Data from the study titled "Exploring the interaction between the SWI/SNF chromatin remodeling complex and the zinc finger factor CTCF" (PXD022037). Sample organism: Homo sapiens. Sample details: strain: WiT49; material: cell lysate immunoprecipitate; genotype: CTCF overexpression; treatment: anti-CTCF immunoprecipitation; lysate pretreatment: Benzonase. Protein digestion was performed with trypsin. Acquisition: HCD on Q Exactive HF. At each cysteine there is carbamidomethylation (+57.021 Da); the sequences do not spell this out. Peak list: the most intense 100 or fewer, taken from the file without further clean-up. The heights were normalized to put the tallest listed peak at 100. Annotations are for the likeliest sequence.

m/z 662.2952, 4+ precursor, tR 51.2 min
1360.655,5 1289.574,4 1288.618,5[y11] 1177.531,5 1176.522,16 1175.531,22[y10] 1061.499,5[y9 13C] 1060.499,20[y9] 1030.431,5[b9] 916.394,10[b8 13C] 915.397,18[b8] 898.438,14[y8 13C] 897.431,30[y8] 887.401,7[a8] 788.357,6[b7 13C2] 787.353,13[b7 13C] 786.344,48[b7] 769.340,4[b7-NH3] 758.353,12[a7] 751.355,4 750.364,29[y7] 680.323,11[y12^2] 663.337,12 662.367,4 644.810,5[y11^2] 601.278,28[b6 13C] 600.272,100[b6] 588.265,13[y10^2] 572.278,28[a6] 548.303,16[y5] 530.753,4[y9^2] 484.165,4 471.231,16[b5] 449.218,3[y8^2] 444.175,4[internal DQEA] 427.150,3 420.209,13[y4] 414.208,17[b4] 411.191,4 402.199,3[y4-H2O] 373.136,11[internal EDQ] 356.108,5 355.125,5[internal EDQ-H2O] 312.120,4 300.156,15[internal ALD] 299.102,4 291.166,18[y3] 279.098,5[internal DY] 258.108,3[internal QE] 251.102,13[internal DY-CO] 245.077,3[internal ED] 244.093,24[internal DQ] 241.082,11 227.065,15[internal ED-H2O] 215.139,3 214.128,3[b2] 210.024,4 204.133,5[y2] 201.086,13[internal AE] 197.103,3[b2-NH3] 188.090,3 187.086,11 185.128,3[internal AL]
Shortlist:
  GRAEGEWEDQEALDYFSDKESGK, probability 99%
Modified residues: none
Calculated mass: 2645.1518 Da
Mass error: -0.0 ppm
Intensity explained: 86%
Bonds covered: 17 of 22
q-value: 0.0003
Measured neutral mass: 2645.152 Da
Residues the ladder does not order: G1-R2, A3-E4, Q10-E11, S17-D18, G22-K23